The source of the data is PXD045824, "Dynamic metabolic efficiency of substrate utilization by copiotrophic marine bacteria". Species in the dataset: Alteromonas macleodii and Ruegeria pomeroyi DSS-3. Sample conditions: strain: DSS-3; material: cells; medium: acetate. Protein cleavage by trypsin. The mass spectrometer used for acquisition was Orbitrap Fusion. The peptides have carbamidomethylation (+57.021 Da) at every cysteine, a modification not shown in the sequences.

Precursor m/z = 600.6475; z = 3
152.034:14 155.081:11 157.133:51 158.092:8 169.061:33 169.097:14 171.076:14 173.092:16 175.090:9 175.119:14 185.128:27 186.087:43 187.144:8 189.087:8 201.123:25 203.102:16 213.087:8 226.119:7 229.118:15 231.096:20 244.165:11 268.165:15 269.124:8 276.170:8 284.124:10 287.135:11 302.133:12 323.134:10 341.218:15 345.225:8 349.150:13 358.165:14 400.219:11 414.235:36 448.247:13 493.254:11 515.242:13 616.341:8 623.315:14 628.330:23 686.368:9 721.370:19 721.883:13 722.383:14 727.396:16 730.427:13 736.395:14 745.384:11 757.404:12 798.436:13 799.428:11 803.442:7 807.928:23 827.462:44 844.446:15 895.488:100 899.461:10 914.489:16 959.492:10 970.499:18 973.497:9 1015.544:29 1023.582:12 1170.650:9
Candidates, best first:
1. GQTAANSFKPAVLDN[-17.0265]GVK - 70%
Neutral mass: 1798.921 Da
Marked peaks:
- a2, 158.092
- b2-NH3, 169.061
- b2, 186.087
- internal-PAV, 268.165
- b3-H2O, 269.124
- b3, 287.135
- internal-NSF, 349.150
- y4, 400.219
- y9 2+, 448.247
- y5, 515.242
- y6, 628.330
- y13 2+, 686.368
- y14 2+, 721.883
- y14 2+ isotope, 722.383
- y7, 727.396
- y15 2+, 757.404
- y8, 798.436
- y16 2+, 807.928
- y9, 895.488
- y10, 1023.582
- y11, 1170.650